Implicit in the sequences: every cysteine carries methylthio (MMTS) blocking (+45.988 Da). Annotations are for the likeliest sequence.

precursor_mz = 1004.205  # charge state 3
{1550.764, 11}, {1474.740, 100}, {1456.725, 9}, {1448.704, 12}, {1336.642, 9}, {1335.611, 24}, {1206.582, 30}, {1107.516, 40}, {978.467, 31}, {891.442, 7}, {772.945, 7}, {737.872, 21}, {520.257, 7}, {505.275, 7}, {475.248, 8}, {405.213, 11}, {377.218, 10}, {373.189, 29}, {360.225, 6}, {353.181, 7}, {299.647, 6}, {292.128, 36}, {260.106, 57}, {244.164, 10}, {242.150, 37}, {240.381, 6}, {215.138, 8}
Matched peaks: y3 at 360.225; y4 at 475.248; y8 at 891.442; y9 at 978.467; y10 at 1107.516; y11 at 1206.582; y12 at 1335.611; y13 at 1448.704; b2 at 260.106; b3 at 373.189; b4 at 520.257; b14-H2O++ at 772.945; internal-TL at 215.138; internal-QI at 242.150
Candidates:
1) MQIFVKTLTGKTITLEVESSDTIDNVK	90%
PTMs: none; Share of listed intensity explained: 56%; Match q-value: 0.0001; Neutral mass: 3009.593 Da; Residues whose order the peaks leave open: M1-Q2, V5-T14, S20-I23, N25-K27

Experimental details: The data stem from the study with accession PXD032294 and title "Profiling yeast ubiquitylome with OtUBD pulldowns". The sample analysed here came from Saccharomyces cerevisiae. The study tests an affinity resin built from a high-affinity ubiquitin-binding domain (OtUBD) for enriching ubiquitylated proteins from budding yeast lysates. One experiment compares OtUBD resin with a control resin under native and denaturing lysis. A second compares OtUBD-enriched ubiquitylomes of wild-type yeast with E3 ligase deletion strains (bre1Δ, pib1Δ) by label-free quantitation. Peptides were produced with trypsin as the protease. Mass spectrometer used: Q Exactive.